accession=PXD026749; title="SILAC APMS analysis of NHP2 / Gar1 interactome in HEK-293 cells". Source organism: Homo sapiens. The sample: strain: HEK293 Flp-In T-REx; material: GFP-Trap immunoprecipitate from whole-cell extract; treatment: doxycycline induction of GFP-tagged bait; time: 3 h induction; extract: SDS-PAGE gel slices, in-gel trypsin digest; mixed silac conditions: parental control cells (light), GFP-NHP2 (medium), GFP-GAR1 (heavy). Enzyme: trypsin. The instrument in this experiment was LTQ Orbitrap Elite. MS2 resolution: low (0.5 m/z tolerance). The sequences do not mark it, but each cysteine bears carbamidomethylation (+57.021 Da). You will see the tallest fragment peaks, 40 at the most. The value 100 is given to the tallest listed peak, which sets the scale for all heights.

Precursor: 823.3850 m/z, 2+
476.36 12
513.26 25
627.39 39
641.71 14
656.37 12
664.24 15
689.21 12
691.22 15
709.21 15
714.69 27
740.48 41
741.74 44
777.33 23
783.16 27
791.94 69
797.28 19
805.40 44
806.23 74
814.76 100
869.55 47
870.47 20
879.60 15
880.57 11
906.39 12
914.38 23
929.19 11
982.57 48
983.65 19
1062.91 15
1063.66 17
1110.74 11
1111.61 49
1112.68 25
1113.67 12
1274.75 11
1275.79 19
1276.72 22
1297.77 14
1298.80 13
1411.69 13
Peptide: M[Oxidation]SGGWELELNGTEAK[Label:13C(6)15N(2)] (prob. 99%)
Mods: oxidation on M1 and a heavy SILAC label on K15
Formula: C63[13C]6H108N16[15N]2O26S
Error: +0.6 ppm
Bond coverage: 8 of 14
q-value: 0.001
Source protein: Complement component 1 Q subcomponent-binding protein, mitochondrial (C1QBP, Q07021)
Protein's organism: Homo sapiens
Labelled peaks:
- 513.26: y5
- 627.39: y6
- 740.48: y7
- 869.55: y8
- 982.57: y9
- 1111.61: y10
- 1297.77: y11
- 1411.69: y13
- 664.24: b6
- 777.33: b7
- 906.39: b8
- 814.76: parent-H2O²⁺
- 870.47: y8 M+1
- 983.65: y9 M+1
- 1112.68: y10 M+1
- 1298.80: y11 M+1